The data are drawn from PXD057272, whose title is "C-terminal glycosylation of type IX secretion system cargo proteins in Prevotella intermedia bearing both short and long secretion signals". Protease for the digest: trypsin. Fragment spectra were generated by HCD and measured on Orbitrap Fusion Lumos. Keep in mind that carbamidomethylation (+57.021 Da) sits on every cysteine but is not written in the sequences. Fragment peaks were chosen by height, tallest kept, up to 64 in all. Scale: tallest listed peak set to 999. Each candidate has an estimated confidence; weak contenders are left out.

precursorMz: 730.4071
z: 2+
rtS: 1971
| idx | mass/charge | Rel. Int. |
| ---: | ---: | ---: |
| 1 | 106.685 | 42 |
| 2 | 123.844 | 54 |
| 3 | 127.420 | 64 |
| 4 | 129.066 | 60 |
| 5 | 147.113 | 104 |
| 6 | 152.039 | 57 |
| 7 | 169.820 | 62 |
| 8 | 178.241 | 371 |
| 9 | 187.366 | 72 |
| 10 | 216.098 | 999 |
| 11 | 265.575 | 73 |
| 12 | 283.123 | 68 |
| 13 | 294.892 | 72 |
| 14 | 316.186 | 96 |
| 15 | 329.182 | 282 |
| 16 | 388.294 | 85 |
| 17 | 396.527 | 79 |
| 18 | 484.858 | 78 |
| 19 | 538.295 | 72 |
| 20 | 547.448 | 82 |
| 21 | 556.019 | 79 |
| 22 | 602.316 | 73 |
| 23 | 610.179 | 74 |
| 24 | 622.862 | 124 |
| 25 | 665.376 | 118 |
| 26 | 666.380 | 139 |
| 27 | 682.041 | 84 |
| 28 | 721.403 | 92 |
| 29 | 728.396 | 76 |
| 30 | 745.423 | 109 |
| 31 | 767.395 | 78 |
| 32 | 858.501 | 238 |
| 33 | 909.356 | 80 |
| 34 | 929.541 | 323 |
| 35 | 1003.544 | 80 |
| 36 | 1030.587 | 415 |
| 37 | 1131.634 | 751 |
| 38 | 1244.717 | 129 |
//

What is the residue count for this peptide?
Length: 13 residues.

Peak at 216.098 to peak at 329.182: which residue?
Subtraction gives 113.084, which matches the residue mass of leucine or isoleucine (L/I) (113.084).

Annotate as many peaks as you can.
147.113: y1
216.098: b2
316.186: internal ITT
329.182: b3
388.294: y3
602.316: b6
622.862: y11^2
721.403: p-H2O^2
728.396: y6-NH3
745.423: y6
858.501: y7
929.541: y8
1030.587: y9
1131.634: y10
1244.717: y11

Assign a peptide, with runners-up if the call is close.
1. TNITTALQNDLKK (firm, 99%)

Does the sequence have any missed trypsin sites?
1, located after K12.